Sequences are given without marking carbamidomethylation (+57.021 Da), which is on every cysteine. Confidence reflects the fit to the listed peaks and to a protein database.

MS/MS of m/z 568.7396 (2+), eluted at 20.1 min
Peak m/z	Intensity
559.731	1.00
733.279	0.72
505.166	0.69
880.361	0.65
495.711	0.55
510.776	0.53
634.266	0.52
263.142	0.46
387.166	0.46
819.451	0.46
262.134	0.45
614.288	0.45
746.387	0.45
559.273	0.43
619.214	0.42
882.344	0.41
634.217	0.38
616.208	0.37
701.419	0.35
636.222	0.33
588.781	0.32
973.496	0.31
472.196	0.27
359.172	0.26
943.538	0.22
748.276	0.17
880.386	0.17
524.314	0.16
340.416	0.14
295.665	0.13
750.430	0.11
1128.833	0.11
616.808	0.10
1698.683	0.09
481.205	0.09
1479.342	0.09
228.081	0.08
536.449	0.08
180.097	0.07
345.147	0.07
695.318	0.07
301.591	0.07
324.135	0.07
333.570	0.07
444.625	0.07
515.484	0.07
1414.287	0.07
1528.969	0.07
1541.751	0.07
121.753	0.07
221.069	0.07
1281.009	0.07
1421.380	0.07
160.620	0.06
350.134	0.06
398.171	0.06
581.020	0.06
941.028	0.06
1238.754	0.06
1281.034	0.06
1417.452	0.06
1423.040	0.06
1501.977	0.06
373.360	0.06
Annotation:
p-H2O^2: 559.731
y5: 733.279
y3: 505.166
y6: 880.361
y7-H2O^2: 495.711
b3-NH3: 387.166
b5-H2O: 614.288
int(FVEY[Phospho]): 619.214
y4: 634.217
y4-H2O: 616.208
Shortlist: {"QQFVEY[Phospho]DK": 0.98}
PTMs: phosphorylation on Y6; Theoretical neutral mass: 1135.4587 Da; Bonds covered: 4 of 7; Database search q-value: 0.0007; Taxon: Homo sapiens; Measured neutral mass: 1135.465 Da; Stretches of unproven order: Y6-K8

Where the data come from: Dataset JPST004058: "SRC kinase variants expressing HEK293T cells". Material from Homo sapiens was analysed. Experimental condition: strain: HEK293T; material: cell lysate; extract: TiO2 phosphopeptide enrichment. Peptides were generated by digestion with trypsin.